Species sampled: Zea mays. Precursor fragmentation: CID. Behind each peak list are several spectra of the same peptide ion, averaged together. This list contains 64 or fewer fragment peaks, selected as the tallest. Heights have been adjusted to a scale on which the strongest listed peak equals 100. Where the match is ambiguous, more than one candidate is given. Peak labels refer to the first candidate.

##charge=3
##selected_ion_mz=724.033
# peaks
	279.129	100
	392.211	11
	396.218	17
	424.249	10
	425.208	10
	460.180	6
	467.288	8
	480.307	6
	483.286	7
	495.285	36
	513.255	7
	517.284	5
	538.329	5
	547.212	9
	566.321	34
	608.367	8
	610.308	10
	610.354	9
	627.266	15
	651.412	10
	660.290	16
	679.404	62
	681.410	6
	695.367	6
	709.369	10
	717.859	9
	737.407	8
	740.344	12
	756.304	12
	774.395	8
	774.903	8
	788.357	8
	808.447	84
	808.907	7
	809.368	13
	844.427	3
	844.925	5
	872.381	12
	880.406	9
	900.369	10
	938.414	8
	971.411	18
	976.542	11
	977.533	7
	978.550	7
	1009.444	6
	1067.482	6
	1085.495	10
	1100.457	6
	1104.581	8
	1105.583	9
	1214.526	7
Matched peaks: 279.129: y2; 392.211: y3; 938.414: y8; 396.218: b5; 495.285: b6; 566.321: b7; 679.404: b8; 808.447: b9; 1104.581: b12; 467.288: a6; 538.329: a7; 651.412: a8; 425.208: internal PAQQ; 460.180: internal DLC[Carbamidomethyl]A; 480.307: internal PVVAL; 627.266: internal PAQQSD; 1105.583: b12 iso1
Rank 1: AGAPVVALEPAQQSDLC[Carbamidomethyl]ALPY
Match probability: 99%
Modifications: carbamidomethylation on C17 | Molecular formula: C96H152N24O31S | Explained intensity: 59% | Order taken from the database: A1-V5, P10-Q12, S14-A18, P20-Y21